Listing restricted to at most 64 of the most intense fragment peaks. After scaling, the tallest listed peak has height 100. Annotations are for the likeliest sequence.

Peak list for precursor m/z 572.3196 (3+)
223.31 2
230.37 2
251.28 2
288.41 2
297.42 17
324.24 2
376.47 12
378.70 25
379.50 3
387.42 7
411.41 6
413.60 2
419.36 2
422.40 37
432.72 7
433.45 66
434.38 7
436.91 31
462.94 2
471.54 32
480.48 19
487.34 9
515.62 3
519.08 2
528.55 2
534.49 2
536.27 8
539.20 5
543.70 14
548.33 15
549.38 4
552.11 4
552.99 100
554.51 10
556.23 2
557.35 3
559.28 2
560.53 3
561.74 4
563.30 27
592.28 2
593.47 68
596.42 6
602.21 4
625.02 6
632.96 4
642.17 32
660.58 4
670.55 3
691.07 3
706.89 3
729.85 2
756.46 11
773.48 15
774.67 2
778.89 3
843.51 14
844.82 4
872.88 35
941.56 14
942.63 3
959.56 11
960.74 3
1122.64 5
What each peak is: y1 +K[+229.1629] at 376.47 | y2 +G at 433.45 | y3 +C[+57.0215] at 593.47 | y3^2 at 297.42 | y4 +Y at 756.46 | y5 +S at 843.51 | y5^2 at 422.40 | y7^2 +LV at 528.55 | b3 +[+229.1629]-SLE at 559.28 | b4 +T at 660.58 | b5 +L at 773.48 | b5^2 at 387.42 | b6^2 +V at 436.91 | b7 +S at 959.56 | b7^2 at 480.48 | b8 +Y at 1122.64 | b9^2 +C[+57.0215] at 642.17 | b10^2 +G at 670.55 | b7-18 at 941.56 | b8-18^2 at 552.99 | b9-18^2 at 632.96 | y4^2 or b5-18^2 at 378.70 | b7-18^2 or y6^2 at 471.54 | y2+i at 434.38 | b5+i at 774.67 | b7+i at 960.74
Call: [+229.1629]-SLETLVSYC[+57.0215]GK[+229.1629]
Confidence: 99%
Other candidates: -
Modified residues: a TMT 6/10/11-plex tag on the N-terminus, carbamidomethylation on C9 and a TMT 6/10/11-plex tag on K11; Elemental formula: C70[13C]8H129N15[15N]2O23S; Precursor error: -0.4 ppm; Organism: Saccharomyces cerevisiae

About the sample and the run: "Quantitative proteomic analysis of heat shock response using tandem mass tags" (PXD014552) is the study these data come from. Sampled organism(s): Saccharomyces cerevisiae. Sample details: run type: fraction series; method: TMT 2-plex, multinotch SPS-MS3, Orbitrap Fusion; fraction: super-fraction 11. Low-resolution MS/MS; allow 0.5 m/z on fragment masses.